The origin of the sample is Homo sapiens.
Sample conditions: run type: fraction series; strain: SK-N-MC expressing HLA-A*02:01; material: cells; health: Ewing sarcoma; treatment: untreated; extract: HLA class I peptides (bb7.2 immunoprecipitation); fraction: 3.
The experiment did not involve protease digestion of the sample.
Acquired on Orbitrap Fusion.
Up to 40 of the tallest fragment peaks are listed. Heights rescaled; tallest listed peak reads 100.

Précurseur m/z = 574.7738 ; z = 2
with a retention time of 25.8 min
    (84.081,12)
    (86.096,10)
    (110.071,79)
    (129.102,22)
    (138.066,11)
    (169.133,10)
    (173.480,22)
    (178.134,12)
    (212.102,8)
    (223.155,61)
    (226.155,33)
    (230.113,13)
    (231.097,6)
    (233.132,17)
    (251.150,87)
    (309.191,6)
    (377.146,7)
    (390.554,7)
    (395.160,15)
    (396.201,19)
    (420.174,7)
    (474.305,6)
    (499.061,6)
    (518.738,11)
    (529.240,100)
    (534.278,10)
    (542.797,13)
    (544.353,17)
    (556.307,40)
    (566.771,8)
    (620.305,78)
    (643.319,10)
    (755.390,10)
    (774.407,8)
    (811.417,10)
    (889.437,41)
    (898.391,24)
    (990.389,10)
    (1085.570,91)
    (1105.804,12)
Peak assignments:
529.240 b4+
251.150 b2+
110.071 H immonium
620.305 y5+
223.155 a2+
556.307 y5-CH4SO+
226.155 int PK
898.391 y7+
396.201 b3-H2O+
395.160 y3+
230.113 y2-H2O+
84.081 K-NH3 immonium
86.096 L/I immonium
377.146 y3-H2O+
231.097 y2-NH3+
Assignment: HLYDPKM[Oxidation]QT
Match confidence: fairly confident
Error: -0.1 ppm
Explained intensity: 60%
Backbone bonds with an ion: 3 of 8
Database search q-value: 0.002
Protein: Calponin-3 (CNN3, Q15417)
Residues: 187-195
Organism: Homo sapiens
Residues whose order the peaks leave open: H1-L2, Y3-D4, P5-K6, M7-T9